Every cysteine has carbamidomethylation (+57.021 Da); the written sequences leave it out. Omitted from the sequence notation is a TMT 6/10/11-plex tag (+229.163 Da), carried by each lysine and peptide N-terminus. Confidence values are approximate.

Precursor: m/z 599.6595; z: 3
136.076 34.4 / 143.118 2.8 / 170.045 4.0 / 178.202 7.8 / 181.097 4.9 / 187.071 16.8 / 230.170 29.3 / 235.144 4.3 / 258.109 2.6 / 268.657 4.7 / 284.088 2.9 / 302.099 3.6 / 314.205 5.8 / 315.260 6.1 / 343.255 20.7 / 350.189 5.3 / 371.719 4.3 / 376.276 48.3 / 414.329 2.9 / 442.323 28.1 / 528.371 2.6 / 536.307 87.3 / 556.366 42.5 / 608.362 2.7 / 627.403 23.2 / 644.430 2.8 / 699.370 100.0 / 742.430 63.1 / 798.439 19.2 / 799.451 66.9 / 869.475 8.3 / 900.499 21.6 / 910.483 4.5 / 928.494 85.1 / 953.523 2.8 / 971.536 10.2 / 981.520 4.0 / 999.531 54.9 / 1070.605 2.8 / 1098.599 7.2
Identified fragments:
376.276 → y1
536.307 → y2
268.657 → y2(2+)
699.370 → y3
350.189 → y3(2+)
798.439 → y4
869.475 → y5
343.255 → b1
442.323 → b2
556.366 → b3
627.403 → b4
742.430 → b5
799.451 → b6
928.494 → b7
999.531 → b8
1098.599 → b9
910.483 → b7-H2O
981.520 → b8-H2O
315.260 → a1
414.329 → a2
528.371 → a3
900.499 → a7
971.536 → a8
1070.605 → a9
187.071 → int(AD)
258.109 → int(GEA)
284.088 → int(DGE-H2O)
302.099 → int(DGE)
136.076 → Imm-Y
230.170 → intact tag
Top candidate: LVNADGEAVYCK - 99%
Modifications: only the fixed ones; Elemental formula: C73[13C]8H131N17[15N]2O24S; Theoretical neutral mass: 1795.9544 Da; Intensity explained: 95%; Backbone bonds with an ion: 11 of 11; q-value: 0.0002; Organism: Mus musculus

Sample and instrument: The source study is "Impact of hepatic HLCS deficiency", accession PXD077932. The sample originates from Mus musculus. The proteins were cleaved with trypsin. Mass spectrometer Orbitrap Fusion Lumos, fragmentation HCD.